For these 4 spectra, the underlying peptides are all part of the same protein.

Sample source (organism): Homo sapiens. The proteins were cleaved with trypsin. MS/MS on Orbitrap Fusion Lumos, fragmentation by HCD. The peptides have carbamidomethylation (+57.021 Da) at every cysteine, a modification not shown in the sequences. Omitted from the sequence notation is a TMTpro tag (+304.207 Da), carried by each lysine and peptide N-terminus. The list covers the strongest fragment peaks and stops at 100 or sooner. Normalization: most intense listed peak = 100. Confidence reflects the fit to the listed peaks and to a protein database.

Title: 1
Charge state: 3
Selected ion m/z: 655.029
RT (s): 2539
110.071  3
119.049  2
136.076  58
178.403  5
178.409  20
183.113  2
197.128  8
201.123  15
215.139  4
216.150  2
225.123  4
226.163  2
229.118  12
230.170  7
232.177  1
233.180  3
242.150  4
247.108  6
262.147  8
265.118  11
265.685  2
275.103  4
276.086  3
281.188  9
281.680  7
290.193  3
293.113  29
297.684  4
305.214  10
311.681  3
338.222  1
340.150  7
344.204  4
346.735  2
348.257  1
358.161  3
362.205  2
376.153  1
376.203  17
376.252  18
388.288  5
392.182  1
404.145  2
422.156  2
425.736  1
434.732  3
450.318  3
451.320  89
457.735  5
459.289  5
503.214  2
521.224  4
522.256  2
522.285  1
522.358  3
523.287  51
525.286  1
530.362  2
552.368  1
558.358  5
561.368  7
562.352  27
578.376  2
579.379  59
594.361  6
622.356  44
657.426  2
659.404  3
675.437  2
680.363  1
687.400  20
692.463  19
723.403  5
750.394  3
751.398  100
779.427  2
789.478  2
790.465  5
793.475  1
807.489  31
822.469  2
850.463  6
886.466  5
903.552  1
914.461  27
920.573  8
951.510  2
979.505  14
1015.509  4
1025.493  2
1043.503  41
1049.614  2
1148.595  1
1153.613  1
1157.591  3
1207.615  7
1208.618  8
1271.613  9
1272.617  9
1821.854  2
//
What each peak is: 451.320 -> y1; 226.163 -> y1^2+; 579.379 -> y2; 290.193 -> y2^2+; 692.463 -> y3; 346.735 -> y3^2+; 807.489 -> y4; 920.573 -> y5; 1049.614 -> y6; 376.252 -> b1; 523.287 -> b2; 622.356 -> b3; 751.398 -> b4; 914.461 -> b5; 1043.503 -> b6; 1271.613 -> b8; 561.368 -> y2-18; 562.352 -> y2-17; 281.680 -> y2-17^2+; 675.437 -> y3-17; 338.222 -> y3-17^2+; 789.478 -> y4-18; 790.465 -> y4-17; 903.552 -> y5-17; 459.289 -> b2-64; 558.358 -> b3-64; 687.400 -> b4-64; 850.463 -> b5-64; 979.505 -> b6-64; 1025.493 -> b6-18; 1207.615 -> b8-64; 348.257 -> a1; 594.361 -> a3; 723.403 -> a4; 886.466 -> a5; 1015.509 -> a6; 201.123 -> VE-28 internal; 229.118 -> VE internal; 242.150 -> LQ internal; 265.118 -> EY-28 internal; 275.103 -> EY-18 internal; 293.113 -> EY internal; 340.150 -> EID-18 internal; 358.161 -> EID internal; 376.153 -> M(+15.99)VE internal; 392.182 -> VEY internal; 404.145 -> EYE-18 internal; 422.156 -> EYE internal; 521.224 -> VEYE internal; 136.076 -> Imm-Y; 305.214 -> tag ion; 1208.618 -> b8-64 M+1; 1272.617 -> b8 M+1
Match: AM(+15.99)VEYEIDLQK [0.99]

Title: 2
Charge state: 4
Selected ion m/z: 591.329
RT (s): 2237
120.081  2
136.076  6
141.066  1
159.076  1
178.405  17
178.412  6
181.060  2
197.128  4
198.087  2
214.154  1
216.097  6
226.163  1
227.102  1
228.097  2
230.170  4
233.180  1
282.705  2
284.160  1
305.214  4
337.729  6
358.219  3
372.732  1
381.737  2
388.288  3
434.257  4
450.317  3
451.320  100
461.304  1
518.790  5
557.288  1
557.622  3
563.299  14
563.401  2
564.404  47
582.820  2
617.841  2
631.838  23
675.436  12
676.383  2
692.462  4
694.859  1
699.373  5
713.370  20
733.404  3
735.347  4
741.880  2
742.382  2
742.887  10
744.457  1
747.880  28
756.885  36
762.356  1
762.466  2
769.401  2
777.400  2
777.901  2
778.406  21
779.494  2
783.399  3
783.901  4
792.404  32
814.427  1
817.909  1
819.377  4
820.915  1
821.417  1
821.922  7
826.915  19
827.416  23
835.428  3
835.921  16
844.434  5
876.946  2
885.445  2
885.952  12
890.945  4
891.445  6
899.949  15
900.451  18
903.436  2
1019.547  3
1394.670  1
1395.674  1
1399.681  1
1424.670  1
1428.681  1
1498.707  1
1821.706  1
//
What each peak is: 451.320 -> y1; 226.163 -> y1^2+; 564.404 -> y2; 282.705 -> y2^2+; 692.462 -> y3; 779.494 -> y4; 434.257 -> b1; 563.299 -> b2; 676.383 -> b3; 733.404 -> b4; 518.790 -> b6^2+; 631.838 -> b8^2+; 713.370 -> b9^2+; 756.885 -> b10^2+; 792.404 -> b11^2+; 835.921 -> b12^2+; 899.949 -> b13^2+; 675.436 -> y3-17; 762.466 -> y4-17; 381.737 -> y4-17^2+; 1019.547 -> b6-17; 747.880 -> b10-18^2+; 783.399 -> b11-18^2+; 826.915 -> b12-18^2+; 890.945 -> b13-18^2+; 141.066 -> SA-18 internal; 159.076 -> SA internal; 198.087 -> SQ-18 internal; 216.097 -> SQ internal; 227.102 -> PE internal; 120.081 -> Imm-F; 136.076 -> Imm-Y; 305.214 -> tag ion; 783.901 -> b11-18^2+ M+1; 827.416 -> b12-18^2+ M+1; 891.445 -> b13-18^2+ M+1; 900.451 -> b13^2+ M+1
Match: EELGFRPEYSASQLK [0.99]

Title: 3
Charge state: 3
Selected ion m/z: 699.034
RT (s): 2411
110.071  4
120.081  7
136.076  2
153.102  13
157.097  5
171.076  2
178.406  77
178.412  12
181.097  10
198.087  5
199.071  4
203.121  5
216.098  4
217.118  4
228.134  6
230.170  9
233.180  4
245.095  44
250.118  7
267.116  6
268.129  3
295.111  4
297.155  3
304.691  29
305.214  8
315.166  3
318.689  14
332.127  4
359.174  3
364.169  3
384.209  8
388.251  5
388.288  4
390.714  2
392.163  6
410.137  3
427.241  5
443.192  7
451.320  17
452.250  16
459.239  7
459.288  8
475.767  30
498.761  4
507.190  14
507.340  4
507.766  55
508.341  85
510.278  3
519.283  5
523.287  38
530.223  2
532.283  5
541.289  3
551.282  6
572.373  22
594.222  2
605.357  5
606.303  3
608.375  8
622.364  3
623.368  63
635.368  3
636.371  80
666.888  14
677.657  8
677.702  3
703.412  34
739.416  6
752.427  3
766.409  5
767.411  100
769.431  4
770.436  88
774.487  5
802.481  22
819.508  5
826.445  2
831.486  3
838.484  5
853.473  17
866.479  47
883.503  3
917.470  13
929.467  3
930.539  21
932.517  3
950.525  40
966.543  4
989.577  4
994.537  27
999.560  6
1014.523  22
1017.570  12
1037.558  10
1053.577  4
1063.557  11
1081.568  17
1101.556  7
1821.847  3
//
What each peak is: 451.320 -> y1; 508.341 -> y2; 623.368 -> y3; 770.436 -> y4; 917.470 -> y5; 459.239 -> y5^2+; 1014.523 -> y6; 507.766 -> y6^2+; 1101.556 -> y7; 551.282 -> y7^2+; 452.250 -> b1; 523.287 -> b2; 636.371 -> b3; 767.411 -> b4; 866.479 -> b5; 994.537 -> b6; 1081.568 -> b7; 605.357 -> y3-18; 752.427 -> y4-18; 853.473 -> y5-64; 427.241 -> y5-64^2+; 950.525 -> y6-64; 475.767 -> y6-64^2+; 498.761 -> y6-18^2+; 1037.558 -> y7-64; 519.283 -> y7-64^2+; 606.303 -> y8-18^2+; 459.288 -> b2-64; 572.373 -> b3-64; 703.412 -> b4-64; 802.481 -> b5-64; 930.539 -> b6-64; 1017.570 -> b7-64; 1063.557 -> b7-18; 608.375 -> a3; 739.416 -> a4; 838.484 -> a5; 966.543 -> a6; 1053.577 -> a7; 677.702 -> precursor-64^3+; 198.087 -> QS-18 internal; 216.098 -> QS internal; 228.134 -> VQ internal; 245.095 -> PM(+15.99) internal; 267.116 -> M(+15.99)F-28 internal; 295.111 -> M(+15.99)F internal; 297.155 -> VQS-18 internal; 315.166 -> VQS internal; 332.127 -> SPM(+15.99) internal; 359.174 -> MVQ internal; 392.163 -> PM(+15.99)F internal; 410.137 -> M(+15.99)FD internal; 507.190 -> PM(+15.99)FD internal; 120.081 -> Imm-F; 305.214 -> tag ion
Match: M(+15.99)AIMVQSPM(+15.99)FDGK [0.99]

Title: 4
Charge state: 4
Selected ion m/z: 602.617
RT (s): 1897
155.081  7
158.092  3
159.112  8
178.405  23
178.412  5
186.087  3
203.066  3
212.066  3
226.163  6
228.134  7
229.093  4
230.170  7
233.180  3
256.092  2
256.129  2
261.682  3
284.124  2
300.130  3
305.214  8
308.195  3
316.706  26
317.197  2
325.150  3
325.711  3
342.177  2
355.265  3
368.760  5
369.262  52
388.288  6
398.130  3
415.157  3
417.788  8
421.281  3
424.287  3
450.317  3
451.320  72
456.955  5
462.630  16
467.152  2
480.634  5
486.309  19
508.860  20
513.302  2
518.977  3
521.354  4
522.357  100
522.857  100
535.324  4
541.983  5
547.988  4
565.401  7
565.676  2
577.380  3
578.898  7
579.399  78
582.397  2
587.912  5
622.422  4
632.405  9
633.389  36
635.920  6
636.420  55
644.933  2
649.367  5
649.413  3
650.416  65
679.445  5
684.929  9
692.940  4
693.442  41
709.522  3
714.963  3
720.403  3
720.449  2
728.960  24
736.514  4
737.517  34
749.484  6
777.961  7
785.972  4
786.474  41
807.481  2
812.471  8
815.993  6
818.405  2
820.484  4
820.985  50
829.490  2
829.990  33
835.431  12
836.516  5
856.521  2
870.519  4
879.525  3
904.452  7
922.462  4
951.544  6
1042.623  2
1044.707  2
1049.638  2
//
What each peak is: 451.320 -> y1; 226.163 -> y1^2+; 522.357 -> y2; 261.682 -> y2^2+; 650.416 -> y3; 325.711 -> y3^2+; 749.484 -> y4; 836.516 -> y5; 951.544 -> y6; 737.517 -> b1; 369.262 -> b1^2+; 417.788 -> b2^2+; 1044.707 -> b4; 522.857 -> b4^2+; 579.399 -> b5^2+; 636.420 -> b6^2+; 693.442 -> b7^2+; 728.960 -> b8^2+; 786.474 -> b9^2+; 829.990 -> b10^2+; 879.525 -> b11^2+; 632.405 -> y3-18; 633.389 -> y3-17; 317.197 -> y3-17^2+; 684.929 -> b7-17^2+; 720.449 -> b8-17^2+; 777.961 -> b9-17^2+; 820.985 -> b10-18^2+; 870.519 -> b11-18^2+; 709.522 -> a1; 158.092 -> NA-28 internal; 186.087 -> NA internal; 203.066 -> DS internal; 228.134 -> LN internal; 229.093 -> NN internal; 300.130 -> NNA internal; 308.195 -> PPL internal; 342.177 -> LNN internal; 415.157 -> NNAD internal; 421.281 -> PPLL internal; 535.324 -> PPLLN internal; 649.367 -> PPLLNN internal; 305.214 -> tag ion
Match: KPPLLNNADSVQAK [0.99]

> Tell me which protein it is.
Poly [ADP-ribose] polymerase 1 (PARP1, P09874).

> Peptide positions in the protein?
MAIMVQSPMFDGK (35-47), EELGFRPEYSASQLK (168-182), AMVEYEIDLQK (685-695), KPPLLNNADSVQAK (748-761).

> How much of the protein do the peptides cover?
Residues covered: 53; residues in the protein: 1014; coverage: 5%.